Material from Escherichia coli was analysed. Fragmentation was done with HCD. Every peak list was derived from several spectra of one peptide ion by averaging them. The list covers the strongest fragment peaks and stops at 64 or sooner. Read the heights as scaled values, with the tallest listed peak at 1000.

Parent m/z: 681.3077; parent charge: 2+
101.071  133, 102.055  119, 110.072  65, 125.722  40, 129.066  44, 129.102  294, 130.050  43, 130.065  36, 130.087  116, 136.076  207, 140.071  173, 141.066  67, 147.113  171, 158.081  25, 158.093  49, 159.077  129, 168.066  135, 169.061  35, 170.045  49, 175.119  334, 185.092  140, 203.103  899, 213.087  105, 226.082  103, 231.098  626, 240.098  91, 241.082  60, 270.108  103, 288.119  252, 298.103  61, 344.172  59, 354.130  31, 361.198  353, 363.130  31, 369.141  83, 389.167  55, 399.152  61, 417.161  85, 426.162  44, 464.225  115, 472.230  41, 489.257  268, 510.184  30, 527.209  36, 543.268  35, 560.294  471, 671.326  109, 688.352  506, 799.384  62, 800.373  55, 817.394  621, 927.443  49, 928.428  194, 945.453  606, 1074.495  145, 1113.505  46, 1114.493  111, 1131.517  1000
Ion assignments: 175.119 (y1 +R), 361.198 (y2 +W), 489.257 (y3 +Q), 560.294 (y4 +A), 688.352 (y5 +Q), 817.394 (y6 +E), 945.453 (y7 +Q), 1074.495 (y8 +E), 1131.517 (y9 +G), 231.098 (b2 +TE), 288.119 (b3 +G), 417.161 (b4 +E), 158.093 (y1-NH3), 344.172 (y2-NH3), 472.230 (y3-NH3), 543.268 (y4-NH3), 671.326 (y5-NH3), 799.384 (y6-H2O), 800.373 (y6-NH3), 927.443 (y7-H2O), 928.428 (y7-NH3), 464.225 (y7-H2O^2+), 1113.505 (y9-H2O), 1114.493 (y9-NH3), 213.087 (b2-H2O), 270.108 (b3-H2O), 399.152 (b4-H2O), 527.209 (b5-H2O), 203.103 (a2), 389.167 (a4), 101.071 (imm(Q)), 102.055 (imm(E))
Peptide call: TEGEQEQAQWR
Estimated probability: 0.99
PTMs: none; Molecular formula: C56H84N18O22; Calculated monoisotopic mass: 1360.6008 Da; Explained intensity: 77%; Order taken from the database: T1-E2